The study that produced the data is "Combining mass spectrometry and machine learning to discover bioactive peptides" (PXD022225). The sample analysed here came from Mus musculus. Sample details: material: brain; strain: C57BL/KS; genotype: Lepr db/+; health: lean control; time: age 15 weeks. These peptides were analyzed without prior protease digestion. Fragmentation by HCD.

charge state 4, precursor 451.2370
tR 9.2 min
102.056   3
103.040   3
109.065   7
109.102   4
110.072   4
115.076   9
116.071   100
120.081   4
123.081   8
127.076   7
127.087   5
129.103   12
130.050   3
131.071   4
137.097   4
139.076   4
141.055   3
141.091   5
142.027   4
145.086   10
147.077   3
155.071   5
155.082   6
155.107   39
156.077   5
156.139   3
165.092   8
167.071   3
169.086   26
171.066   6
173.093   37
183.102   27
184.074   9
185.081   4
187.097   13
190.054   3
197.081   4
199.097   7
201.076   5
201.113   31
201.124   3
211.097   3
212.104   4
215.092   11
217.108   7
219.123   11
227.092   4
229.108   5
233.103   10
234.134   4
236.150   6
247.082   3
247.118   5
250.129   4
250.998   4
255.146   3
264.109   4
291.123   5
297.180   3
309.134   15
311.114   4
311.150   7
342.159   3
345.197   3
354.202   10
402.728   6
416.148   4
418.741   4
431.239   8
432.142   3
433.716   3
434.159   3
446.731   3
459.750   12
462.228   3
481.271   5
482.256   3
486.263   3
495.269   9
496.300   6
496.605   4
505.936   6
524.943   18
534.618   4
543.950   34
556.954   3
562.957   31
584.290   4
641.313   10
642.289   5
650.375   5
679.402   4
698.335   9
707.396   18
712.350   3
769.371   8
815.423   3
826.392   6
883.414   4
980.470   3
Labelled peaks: y1 at 116.071, y2 at 173.093, b21+++ at 543.950, b22+++ at 562.957, b8 at 707.396, b20+++ at 524.943, b11++ at 459.750, b8++ at 354.202, b12++ at 495.269, b10++ at 431.239, y2-H2O at 155.082, b9++ at 402.728, b19+++ at 505.936, b5 at 496.300, b7 at 650.375, a8 at 679.402, y3-H2O at 212.104, b12-H2O++ at 486.263, b6++ at 297.180, precursor-H2O++++ at 446.731, b8-H2O++ at 345.197, b18+++ at 482.256, b21++ at 815.423
Possible identities:
#1 RKGPGPGGPGGAGGARGGAGGGP	99%
Modifications: none; Formula: C73H120N30O24; Calculated mass: 1800.9092 Da; Mass error: +5.4 ppm; Bonds covered: 13 of 22; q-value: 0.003; Source protein: Neurogranin (Nrgn, P60761); Location: 53-75